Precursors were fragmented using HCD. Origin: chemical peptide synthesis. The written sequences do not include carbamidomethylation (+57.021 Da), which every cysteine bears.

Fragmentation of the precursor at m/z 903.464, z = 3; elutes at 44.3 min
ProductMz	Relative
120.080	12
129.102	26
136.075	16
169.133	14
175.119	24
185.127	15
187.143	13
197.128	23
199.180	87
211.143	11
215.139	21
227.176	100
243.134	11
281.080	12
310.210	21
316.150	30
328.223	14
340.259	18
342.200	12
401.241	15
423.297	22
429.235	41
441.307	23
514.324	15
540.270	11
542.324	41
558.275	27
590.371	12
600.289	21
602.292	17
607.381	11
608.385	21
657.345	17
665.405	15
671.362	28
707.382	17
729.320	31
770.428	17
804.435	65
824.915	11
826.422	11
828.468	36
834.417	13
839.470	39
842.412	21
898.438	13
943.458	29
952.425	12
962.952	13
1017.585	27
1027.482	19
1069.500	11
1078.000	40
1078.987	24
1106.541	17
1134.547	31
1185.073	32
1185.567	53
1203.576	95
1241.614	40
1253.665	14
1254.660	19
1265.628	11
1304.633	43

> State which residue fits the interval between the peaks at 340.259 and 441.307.
The gap is 101.048, which matches threonine (T), residue mass 101.048.

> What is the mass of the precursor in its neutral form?
With 1.00728 as the proton mass, (m/z − 1.00728) × 3 = 2707.370 Da.

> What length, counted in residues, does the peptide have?
Residues: 23.

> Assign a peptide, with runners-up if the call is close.
LLLTLTEEEFSKTPYTIENSSHR, high

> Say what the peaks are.
120.080,imm(F)
136.075,imm(Y)
175.119,y1
187.143,int. LT-CO
197.128,int. LT-H2O
199.180,a2
215.139,int. LT
227.176,b2
243.134,int. IE
310.210,int. LLT-H2O
328.223,int. LLT
340.259,b3
423.297,b4-H2O
441.307,b4
600.289,y5
602.292,y10++
729.320,y6
824.915,y14-H2O++
842.412,y7
898.438,y15++
943.458,y8
962.952,y16++
1027.482,y17++
1069.500,y18-NH3++
1078.000,y18++
1106.541,y9
1134.547,y19++
1185.073,y20++
1185.567,y10-H2O
1203.576,y10
1241.614,y21++
1304.633,y11

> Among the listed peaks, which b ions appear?
b2, b3 and b4.

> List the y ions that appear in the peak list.
y1, y5, y6, y7, y8, y9, y10, y11, y15, y16, y17, y18, y19, y20 and y21.

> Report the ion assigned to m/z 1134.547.
The m/z 1134.547 peak is y19++, meaning the last 19 residues (LTEEEFSKTPYTIENSSHR), charge 2+.